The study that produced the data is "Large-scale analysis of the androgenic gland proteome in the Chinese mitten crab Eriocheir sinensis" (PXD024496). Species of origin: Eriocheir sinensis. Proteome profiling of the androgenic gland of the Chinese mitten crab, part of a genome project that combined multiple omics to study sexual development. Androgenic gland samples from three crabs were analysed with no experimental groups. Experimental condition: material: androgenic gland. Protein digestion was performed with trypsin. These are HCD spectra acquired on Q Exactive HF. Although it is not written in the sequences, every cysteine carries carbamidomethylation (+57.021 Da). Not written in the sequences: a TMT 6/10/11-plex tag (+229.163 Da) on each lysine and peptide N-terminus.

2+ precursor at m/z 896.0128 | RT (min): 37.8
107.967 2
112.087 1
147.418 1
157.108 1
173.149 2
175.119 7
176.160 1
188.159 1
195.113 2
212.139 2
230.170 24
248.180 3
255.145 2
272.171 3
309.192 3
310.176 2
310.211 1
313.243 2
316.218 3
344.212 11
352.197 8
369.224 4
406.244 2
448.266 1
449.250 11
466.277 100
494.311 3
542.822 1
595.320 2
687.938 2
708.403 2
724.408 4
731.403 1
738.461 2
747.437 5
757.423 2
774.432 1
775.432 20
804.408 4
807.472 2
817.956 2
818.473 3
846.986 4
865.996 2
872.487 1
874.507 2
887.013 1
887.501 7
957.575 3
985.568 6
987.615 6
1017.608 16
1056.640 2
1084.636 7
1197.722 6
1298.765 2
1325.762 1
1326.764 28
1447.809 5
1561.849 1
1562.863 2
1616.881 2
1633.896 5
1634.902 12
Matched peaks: 230.170 [cleaved tag], 344.212 [b1], 175.119 [y1], 1084.636 [y7-H2O], 887.501 [precursor-NH3++], 987.615 [y6], 1447.809 [y10], 724.408 [y10++], 804.408 [b5], 316.218 [a1], 494.311 [y6++], 542.822 [y7-H2O++], 112.087 [immonium R-NH3], 157.108 [y1-H2O], 887.013 [precursor-H2O++]
Putative peptide: NPFTDKLVNER, probable, 90%
Theoretical neutral mass: 1790.0092 Da
Precursor mass error: +1.0 ppm
Intensity explained: 23%
Bonds covered: 3 of 10
Residues the ladder does not order: P2-D5, K6-E10